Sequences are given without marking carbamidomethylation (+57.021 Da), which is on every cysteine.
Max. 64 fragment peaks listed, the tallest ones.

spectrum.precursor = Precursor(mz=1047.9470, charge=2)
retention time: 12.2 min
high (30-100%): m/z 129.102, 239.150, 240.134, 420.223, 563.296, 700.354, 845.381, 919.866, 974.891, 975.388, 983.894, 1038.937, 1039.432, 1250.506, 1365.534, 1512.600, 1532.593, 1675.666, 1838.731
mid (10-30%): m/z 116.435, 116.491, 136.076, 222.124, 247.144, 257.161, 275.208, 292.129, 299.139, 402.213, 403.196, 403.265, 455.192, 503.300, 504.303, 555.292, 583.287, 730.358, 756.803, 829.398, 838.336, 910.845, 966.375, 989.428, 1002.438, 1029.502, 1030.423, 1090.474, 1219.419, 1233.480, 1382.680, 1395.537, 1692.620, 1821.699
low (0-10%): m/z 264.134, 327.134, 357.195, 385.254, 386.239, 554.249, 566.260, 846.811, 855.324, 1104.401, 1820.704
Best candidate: KQYYFDCTCEHCQKK
Assignment confidence: very high, 99%
Runners-up: none
Elemental formula: C89H131N25O28S3
Calculated monoisotopic mass: 2093.8758 Da
Intensity explained: 87%
Cleavages seen: 14 of 14
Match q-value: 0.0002
Organism: Homo sapiens
Neutral mass: 2093.879 Da
Identified fragments: 275.208 = y2, 403.265 = y3, 563.296 = y4, 700.354 = y5, 829.398 = y6, 989.428 = y7, 1090.474 = y8, 1250.506 = y9, 1365.534 = y10, 1512.600 = y11, 756.803 = y11++, 1675.666 = y12, 838.336 = y12++, 1838.731 = y13, 919.866 = y13++, 983.894 = y14++, 257.161 = b2, 420.223 = b3, 583.287 = b4, 730.358 = b5, 845.381 = b6, 1395.537 = b10, 1532.593 = b11, 1692.620 = b12, 846.811 = b12++, 910.845 = b13++, 974.891 = b14++, 129.102 = y1-H2O, 385.254 = y3-H2O, 386.239 = y3-NH3, 1233.480 = y9-NH3, 1821.699 = y13-NH3, 975.388 = y14-NH3++, 239.150 = b2-H2O, 240.134 = b2-NH3, 402.213 = b3-H2O, 403.196 = b3-NH3, 566.260 = b4-NH3, 966.375 = b14-NH3++, 555.292 = a4, 1038.937 = parent-H2O++, 1039.432 = parent-NH3++, 264.134 = internal QY-CO, 292.129 = internal QY, 299.139 = internal YY-CO, 327.134 = internal YY, 455.192 = internal QYY, 554.249 = internal HCQK, 136.076 = imm. Y

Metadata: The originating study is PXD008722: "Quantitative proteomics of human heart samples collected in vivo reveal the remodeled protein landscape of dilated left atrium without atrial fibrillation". Species sampled: Homo sapiens. Sample details: material: right atrium biopsy; clinical group: mitral valve regurgitation; fraction: 7. Enzymatic digestion was performed using trypsin. Run on Q Exactive, fragmented with HCD.